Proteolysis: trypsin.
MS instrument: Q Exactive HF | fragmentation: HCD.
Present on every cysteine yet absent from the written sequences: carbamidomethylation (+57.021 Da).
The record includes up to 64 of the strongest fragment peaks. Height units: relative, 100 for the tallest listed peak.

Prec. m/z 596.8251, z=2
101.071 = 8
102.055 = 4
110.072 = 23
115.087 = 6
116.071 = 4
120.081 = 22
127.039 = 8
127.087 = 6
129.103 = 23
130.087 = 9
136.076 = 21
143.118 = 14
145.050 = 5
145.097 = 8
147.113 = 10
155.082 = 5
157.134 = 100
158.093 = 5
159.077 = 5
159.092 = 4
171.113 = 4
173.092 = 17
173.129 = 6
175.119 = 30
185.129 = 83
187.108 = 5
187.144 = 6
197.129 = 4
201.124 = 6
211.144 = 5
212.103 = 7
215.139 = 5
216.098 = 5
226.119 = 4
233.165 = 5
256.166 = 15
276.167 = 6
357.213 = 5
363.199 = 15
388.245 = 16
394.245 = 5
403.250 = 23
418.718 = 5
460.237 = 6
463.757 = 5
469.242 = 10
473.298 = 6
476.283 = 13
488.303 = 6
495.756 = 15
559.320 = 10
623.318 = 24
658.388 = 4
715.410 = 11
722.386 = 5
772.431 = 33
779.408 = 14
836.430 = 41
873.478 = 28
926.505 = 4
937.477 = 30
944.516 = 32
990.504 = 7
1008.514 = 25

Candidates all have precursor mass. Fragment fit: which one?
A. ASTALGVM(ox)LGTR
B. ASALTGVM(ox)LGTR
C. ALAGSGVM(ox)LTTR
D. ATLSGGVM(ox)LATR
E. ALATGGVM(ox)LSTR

E, namely ALATGGVM(ox)LSTR. Matches among the b and y ions: 3 for A, 3 for B, 7 for C, 3 for D and 15 for E.

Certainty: 0.99
Assigned peaks: {"y1 +R": 175.119, "y2 +T": 276.167, "y3 +S": 363.199, "y4 +L": 476.283, "y5 +M(ox)": 623.318, "y6 +V": 722.386, "y7 +G": 779.408, "y8 +G": 836.430, "y8++": 418.718, "y9 +T": 937.477, "y9++": 469.242, "y10 +A": 1008.514, "b2 +AL": 185.129, "b3 +A": 256.166, "b4 +T": 357.213, "y1-NH3": 158.093, "y5-CH4SO": 559.320, "y6-CH4SO": 658.388, "y7-CH4SO": 715.410, "y8-CH4SO": 772.431, "y9-CH4SO": 873.478, "y9-H2O++": 460.237, "y10-CH4SO": 944.516, "y10-H2O": 990.504, "y10-H2O++": 495.756, "a2": 157.134, "internal AT-CO": 145.097, "internal AT-H2O": 155.082, "internal TG": 159.077, "internal AT": 173.092, "internal LS-CO": 173.129, "internal LS": 201.124, "internal TGG": 216.098}